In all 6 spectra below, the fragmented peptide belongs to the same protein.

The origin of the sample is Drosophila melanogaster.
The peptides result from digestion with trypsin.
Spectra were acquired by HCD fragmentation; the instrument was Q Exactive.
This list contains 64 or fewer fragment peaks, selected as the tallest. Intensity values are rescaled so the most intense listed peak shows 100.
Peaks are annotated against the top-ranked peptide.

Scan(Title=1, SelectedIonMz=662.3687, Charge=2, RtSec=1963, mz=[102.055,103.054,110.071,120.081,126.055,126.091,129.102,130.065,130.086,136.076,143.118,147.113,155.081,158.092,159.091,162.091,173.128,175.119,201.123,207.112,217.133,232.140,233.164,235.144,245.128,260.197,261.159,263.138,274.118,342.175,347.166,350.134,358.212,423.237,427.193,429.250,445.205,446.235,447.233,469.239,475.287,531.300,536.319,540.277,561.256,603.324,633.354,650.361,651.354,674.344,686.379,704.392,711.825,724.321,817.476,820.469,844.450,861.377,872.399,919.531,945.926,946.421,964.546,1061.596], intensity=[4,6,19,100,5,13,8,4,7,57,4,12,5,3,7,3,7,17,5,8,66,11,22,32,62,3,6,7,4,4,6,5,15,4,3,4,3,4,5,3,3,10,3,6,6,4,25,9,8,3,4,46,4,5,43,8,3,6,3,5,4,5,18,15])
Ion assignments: 120.08 [immonium F] | 129.10 [y1-H2O] | 130.09 [y1-NH3] | 136.08 [immonium Y] | 147.11 [y1] | 233.16 [int(FI-CO)] | 235.14 [a2] | 245.13 [b2-H2O] | 260.20 [y2] | 261.16 [int(FI)] | 263.14 [b2] | 358.21 [int(PFI)] | 429.25 [int(PFIA)] | 475.29 [y4] | 531.30 [y10 2+] | 633.35 [y6] | 686.38 [y7-H2O] | 704.39 [y7] | 817.48 [y8] | 964.55 [y9] | 1061.60 [y10]
Proposed peptide: VYPFIAGTNTIK
Estimated probability: 99%
Other possibilities: none

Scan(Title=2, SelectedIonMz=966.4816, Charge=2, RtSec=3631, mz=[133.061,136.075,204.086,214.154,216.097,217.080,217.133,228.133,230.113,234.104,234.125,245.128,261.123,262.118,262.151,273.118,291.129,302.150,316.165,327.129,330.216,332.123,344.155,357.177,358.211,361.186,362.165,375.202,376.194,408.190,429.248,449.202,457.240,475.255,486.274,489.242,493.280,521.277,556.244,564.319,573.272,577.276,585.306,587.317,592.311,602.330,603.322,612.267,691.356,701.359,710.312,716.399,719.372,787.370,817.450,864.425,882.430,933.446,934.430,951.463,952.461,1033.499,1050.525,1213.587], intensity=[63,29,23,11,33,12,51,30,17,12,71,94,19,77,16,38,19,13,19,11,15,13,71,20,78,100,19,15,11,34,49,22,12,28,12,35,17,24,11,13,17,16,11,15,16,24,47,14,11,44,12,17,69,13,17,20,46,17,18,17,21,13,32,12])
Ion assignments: 133.06 [y1] | 136.08 [immonium Y] | 216.10 [y2-H2O] | 217.08 [y2-NH3] | 217.13 [int(PF-CO)] | 228.13 [int(VQ)] | 230.11 [int(AGT)] | 234.13 [a2] | 245.13 [int(PF)] | 261.12 [int(YP)] | 262.12 [b2] | 273.12 [y3-H2O] | 291.13 [y3] | 344.16 [y4-H2O] | 357.18 [int(QID)] | 358.21 [int(PFI)] | 361.19 [b3] | 362.17 [y4] | 375.20 [int(FVQ)] | 408.19 [int(YPF)] | 429.25 [int(PFIA)] | 449.20 [int(DSFV)] | 457.24 [y5-H2O] | 475.26 [y5] | 486.27 [int(PFIAG)] | 489.24 [b4] | 521.28 [int(YPFI)] | 585.31 [b5-NH3] | 587.32 [int(PFIAGT)] | 602.33 [b5] | 701.36 [y7-H2O] | 719.37 [y7] | 864.43 [y8-H2O] | 882.43 [y8] | 933.45 [b8-H2O] | 934.43 [b8-NH3] | 951.46 [b8] | 1033.50 [b9-NH3] | 1050.53 [b9] | 1213.59 [b10]
Proposed peptide: NFVQIDSFVYPFIAGTN
Estimated probability: 99%
Other possibilities: none

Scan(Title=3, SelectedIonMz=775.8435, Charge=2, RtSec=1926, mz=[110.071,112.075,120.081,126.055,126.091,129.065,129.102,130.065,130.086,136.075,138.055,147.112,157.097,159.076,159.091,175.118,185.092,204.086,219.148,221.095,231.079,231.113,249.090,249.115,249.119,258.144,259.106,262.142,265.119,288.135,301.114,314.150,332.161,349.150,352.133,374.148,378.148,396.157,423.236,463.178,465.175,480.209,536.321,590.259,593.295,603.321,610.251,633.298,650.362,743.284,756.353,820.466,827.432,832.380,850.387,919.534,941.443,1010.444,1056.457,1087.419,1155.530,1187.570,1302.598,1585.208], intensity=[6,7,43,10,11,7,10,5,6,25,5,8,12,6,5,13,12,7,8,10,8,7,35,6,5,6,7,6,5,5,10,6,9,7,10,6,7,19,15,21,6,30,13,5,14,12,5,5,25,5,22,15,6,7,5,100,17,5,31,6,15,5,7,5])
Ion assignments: 120.08 [immonium F] | 129.10 [y1-H2O] | 130.09 [y1-NH3] | 136.08 [immonium Y] | 147.11 [y1] | 159.09 [immonium W] | 185.09 [b2-CH4SO] | 221.10 [a2] | 231.08 [b2-H2O] | 249.09 [b2] | 262.14 [y2] | 301.11 [int(DGQ)] | 332.16 [b3-CH4SO] | 349.15 [int(GQY)] | 378.15 [b3-H2O] | 396.16 [b3] | 463.18 [y3-NH3] | 480.21 [y3] | 593.30 [y4] | 610.25 [b5] | 756.35 [y5] | 941.44 [y7] | 1056.46 [y8] | 1155.53 [y9] | 1302.60 [y10]
Proposed peptide: M[Oxidation]TFVDGQYIW[Dioxidation]DK
Estimated probability: 90%
Other possibilities: none

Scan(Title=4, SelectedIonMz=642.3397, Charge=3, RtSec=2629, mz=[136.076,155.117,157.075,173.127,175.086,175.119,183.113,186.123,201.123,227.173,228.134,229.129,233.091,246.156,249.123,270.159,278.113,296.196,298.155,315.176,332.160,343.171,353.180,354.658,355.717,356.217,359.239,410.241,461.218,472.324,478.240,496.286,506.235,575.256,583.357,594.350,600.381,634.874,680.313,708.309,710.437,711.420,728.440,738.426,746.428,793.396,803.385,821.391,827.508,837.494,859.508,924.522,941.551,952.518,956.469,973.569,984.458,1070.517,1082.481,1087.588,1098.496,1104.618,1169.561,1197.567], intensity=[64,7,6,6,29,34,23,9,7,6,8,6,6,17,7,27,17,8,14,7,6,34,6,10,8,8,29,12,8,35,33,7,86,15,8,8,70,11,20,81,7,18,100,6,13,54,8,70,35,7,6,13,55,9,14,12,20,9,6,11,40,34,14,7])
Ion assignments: 136.08 [immonium Y] | 175.12 [y1] | 227.17 [int(IL)] | 228.13 [int(VQ)] | 229.13 [y2-NH3] | 246.16 [y2] | 278.11 [int(YN)] | 315.18 [a3] | 343.17 [b3] | 354.66 [b5 2+] | 359.24 [y3] | 472.32 [y4] | 478.24 [a4] | 506.24 [b4] | 583.36 [y5-NH3] | 600.38 [y5] | 680.31 [a5] | 708.31 [b5] | 711.42 [y6-NH3] | 728.44 [y6] | 793.40 [a6] | 803.39 [b6-H2O] | 821.39 [b6] | 827.51 [y7] | 924.52 [y8-NH3] | 941.55 [y8] | 984.46 [b7] | 1087.59 [y9-NH3] | 1098.50 [b8] | 1104.62 [y9] | 1197.57 [b9]
Proposed peptide: RGEYW[Oxidation]IYNVQQILAR
Estimated probability: 90%
Other possibilities: none

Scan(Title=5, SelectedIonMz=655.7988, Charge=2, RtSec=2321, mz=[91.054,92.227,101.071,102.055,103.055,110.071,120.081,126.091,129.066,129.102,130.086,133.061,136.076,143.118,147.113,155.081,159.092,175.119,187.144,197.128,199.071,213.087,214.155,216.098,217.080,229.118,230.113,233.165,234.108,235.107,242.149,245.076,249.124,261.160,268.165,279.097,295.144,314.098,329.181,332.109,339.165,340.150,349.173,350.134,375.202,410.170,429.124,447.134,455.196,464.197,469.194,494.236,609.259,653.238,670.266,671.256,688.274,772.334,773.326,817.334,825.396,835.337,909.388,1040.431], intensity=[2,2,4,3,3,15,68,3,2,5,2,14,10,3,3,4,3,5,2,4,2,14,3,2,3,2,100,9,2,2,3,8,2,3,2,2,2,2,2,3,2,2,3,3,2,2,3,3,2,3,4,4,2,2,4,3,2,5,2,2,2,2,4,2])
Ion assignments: 101.07 [a1] | 102.06 [immonium E] | 120.08 [immonium F] | 133.06 [y1] | 197.13 [int(VP)] | 199.07 [int(ES-H2O)] | 213.09 [y2-NH3] | 214.16 [a2] | 217.08 [int(ES)] | 229.12 [int(ID)] | 230.11 [y2] | 242.15 [b2] | 245.08 [int(DE)] | 295.14 [int(FF)] | 314.10 [int(DES-H2O)] | 329.18 [y3] | 332.11 [int(DES)] | 339.17 [b3-H2O] | 340.15 [b3-NH3] | 350.13 [int(SDF)] | 410.17 [int(DFF)] | 447.13 [int(DESD)] | 469.19 [b4-NH3] | 670.27 [b6-H2O] | 671.26 [b6-NH3] | 688.27 [b6] | 817.33 [b7-H2O] | 835.34 [b7]
Proposed peptide: QIDESDFFVPN
Estimated probability: 99%
Other possibilities: none

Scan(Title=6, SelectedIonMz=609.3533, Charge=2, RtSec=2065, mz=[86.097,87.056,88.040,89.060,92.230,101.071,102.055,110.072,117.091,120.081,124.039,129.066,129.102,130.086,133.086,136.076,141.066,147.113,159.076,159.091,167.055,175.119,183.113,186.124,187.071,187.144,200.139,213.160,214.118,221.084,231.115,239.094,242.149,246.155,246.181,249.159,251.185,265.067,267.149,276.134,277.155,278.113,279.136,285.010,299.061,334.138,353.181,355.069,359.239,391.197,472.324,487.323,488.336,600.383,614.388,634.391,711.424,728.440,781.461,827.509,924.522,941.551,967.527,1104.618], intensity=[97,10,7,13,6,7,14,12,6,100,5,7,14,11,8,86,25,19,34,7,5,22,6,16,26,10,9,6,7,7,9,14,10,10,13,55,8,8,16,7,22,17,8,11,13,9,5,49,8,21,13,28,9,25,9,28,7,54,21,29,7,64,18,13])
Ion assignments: 86.10 [immonium L/I] | 87.06 [immonium N] | 101.07 [immonium Q] | 136.08 [immonium Y] | 175.12 [y1] | 186.12 [int(NV-CO)] | 214.12 [int(NV)] | 242.15 [int(QI)] | 246.16 [y2] | 249.16 [a2] | 277.16 [b2] | 278.11 [int(YN)] | 359.24 [y3] | 391.20 [b3] | 472.32 [y4] | 600.38 [y5] | 728.44 [y6] | 827.51 [y7] | 924.52 [y8-NH3] | 941.55 [y8] | 1104.62 [y9]
Proposed peptide: IYNVQQILAR
Estimated probability: 99%
Other possibilities: none

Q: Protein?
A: Larval serum protein 1 gamma chain (Lsp1gamma, P11997).

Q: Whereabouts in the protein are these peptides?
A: RGEYWIYNVQQILAR (317-331), IYNVQQILAR (322-331), MTFVDGQYIWDK (539-550), NFVQIDSFVYPFIAGTN (603-619), VYPFIAGTNTIK (611-622), QIDESDFFVPN (728-738).

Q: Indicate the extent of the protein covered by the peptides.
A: Sequence coverage: 58/772 residues, 8%.